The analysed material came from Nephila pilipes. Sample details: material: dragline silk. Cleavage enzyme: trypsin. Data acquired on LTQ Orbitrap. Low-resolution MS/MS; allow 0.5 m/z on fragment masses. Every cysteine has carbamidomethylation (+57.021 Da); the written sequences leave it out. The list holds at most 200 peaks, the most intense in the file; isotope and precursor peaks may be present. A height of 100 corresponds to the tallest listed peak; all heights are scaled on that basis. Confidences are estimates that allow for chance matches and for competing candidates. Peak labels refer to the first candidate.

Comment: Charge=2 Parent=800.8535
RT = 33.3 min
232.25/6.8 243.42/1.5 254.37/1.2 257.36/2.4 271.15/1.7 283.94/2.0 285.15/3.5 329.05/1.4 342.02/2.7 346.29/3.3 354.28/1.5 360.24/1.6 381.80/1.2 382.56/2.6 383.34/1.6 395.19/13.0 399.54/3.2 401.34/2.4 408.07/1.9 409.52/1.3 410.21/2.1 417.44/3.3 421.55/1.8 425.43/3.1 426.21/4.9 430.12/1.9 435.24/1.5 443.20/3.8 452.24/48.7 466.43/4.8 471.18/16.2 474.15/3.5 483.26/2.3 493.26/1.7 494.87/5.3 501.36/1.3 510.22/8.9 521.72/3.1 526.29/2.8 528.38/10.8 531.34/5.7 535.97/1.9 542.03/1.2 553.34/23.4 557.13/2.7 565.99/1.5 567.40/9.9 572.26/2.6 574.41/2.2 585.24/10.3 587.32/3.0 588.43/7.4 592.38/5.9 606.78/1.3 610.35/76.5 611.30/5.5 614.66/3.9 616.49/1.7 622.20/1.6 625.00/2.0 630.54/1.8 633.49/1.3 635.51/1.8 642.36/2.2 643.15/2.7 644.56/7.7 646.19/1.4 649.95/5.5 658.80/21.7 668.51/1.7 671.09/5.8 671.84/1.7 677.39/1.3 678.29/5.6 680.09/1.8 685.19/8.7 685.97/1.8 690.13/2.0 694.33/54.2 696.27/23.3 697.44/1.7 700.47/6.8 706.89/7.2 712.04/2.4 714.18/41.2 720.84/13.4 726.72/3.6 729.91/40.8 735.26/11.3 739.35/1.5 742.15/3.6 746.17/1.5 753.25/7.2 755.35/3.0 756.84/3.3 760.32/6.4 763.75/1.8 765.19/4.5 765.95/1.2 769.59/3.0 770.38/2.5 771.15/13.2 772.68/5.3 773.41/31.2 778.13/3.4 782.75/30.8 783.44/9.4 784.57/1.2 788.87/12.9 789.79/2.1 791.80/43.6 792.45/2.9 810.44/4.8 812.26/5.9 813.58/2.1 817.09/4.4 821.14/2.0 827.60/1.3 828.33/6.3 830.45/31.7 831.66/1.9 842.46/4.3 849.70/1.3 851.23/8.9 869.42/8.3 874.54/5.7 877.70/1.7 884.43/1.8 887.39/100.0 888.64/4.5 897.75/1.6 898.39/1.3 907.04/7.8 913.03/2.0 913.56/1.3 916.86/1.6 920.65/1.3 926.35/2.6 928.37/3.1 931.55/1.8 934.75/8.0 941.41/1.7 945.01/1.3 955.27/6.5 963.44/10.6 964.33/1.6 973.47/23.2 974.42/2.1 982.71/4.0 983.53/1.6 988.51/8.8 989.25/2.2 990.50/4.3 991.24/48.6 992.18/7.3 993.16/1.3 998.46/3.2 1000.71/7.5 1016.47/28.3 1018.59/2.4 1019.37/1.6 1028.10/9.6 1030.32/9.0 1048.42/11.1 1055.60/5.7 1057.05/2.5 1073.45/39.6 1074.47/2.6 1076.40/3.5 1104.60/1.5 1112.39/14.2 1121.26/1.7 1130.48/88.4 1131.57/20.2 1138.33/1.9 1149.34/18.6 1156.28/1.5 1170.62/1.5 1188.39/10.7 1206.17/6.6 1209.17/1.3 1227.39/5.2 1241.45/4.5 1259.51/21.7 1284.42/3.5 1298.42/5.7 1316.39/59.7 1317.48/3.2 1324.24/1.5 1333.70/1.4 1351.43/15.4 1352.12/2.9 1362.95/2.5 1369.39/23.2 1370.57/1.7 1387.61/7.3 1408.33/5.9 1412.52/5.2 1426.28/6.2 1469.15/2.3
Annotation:
y(2)+ 232.25
b(4)+ 285.15
b(5)+ 342.02
y(3)+ 395.19
a(6)+ 443.20
y(4)+ 452.24
b(6)+ 471.18
b(7)-H2O+ 510.22
b(7)+ or y(11)-H2O++ 528.38
y(5)+ 553.34
b(8)-H2O+ 567.40
b(8)+ 585.24
y(6)+ 610.35
y(6)+ isotope 611.30
y(14)++ 658.80
y(15)++ 694.33
b(9)-H2O+ 696.27
b(9)-H2O+ isotope 697.44
b(9)+ 714.18
y(16)-H2O++ 720.84
y(16)++ 729.91
b(10)-H2O+ 753.25
y(7)-H2O+ 755.35
b(10)+ 771.15
y(7)+ 773.41
precursor-H2O++ 791.80
b(11)+ 828.33
y(8)+ 830.45
y(9)-H2O+ 869.42
y(9)+ 887.39
a(12)+ 963.44
b(12)-H2O+ 973.47
b(12)-H2O+ isotope 974.42
b(12)+ 991.24
b(12)+ isotope 992.18
y(10)-H2O+ 998.46
y(10)+ 1016.47
b(13)-H2O+ 1030.32
b(13)+ 1048.42
y(11)+ 1073.45
y(11)+ isotope 1074.47
y(12)-H2O+ 1112.39
y(12)+ 1130.48
y(12)+ isotope 1131.57
b(14)+ 1149.34
b(15)-H2O+ 1188.39
y(13)-H2O+ 1241.45
y(13)+ 1259.51
y(14)+ 1316.39
y(14)+ isotope 1317.48
b(16)-H2O+ 1351.43
b(16)+ 1369.39
y(15)+ 1387.61
Hits:
1) AAAAGEGGEGGYGTGYGR (0.99)
PTMs: none
Molecular formula: C66H97N21O26
Theoretical neutral mass: 1599.6914 Da
Share of listed intensity explained: 69%
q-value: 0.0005
Protein's organism: Nephila pilipes